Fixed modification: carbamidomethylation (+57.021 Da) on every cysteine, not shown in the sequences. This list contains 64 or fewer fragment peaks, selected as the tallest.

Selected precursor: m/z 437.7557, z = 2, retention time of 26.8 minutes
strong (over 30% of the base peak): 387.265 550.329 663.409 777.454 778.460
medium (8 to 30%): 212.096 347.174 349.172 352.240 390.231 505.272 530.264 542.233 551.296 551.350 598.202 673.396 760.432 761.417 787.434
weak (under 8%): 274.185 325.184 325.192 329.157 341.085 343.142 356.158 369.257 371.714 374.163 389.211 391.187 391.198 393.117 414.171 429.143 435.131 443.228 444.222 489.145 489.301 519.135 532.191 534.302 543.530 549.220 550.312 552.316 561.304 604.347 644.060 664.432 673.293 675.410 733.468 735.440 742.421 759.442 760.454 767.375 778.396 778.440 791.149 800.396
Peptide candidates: {"PNIYLVR": 0.99}
Mods: none | Error: -11.9 ppm | Matched intensity: 38% | Cleavages seen: 5 of 6 | Neutral mass: 873.497 Da | Peptide ends: one end was not made by the enzyme | Residues the ladder does not order: V6-R7
Fragment ions:
550.33 y4
777.45 y6
663.41 y5
387.27 y3
760.43 y6-NH3
325.18 b3
274.19 y2
489.30 int(IYLV)
369.26 y3-H2O

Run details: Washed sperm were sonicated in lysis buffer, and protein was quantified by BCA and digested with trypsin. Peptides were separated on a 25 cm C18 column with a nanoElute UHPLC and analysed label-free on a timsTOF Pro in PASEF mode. Peptides were produced with trypsin as the protease. Spectra were acquired on timsTOF Pro.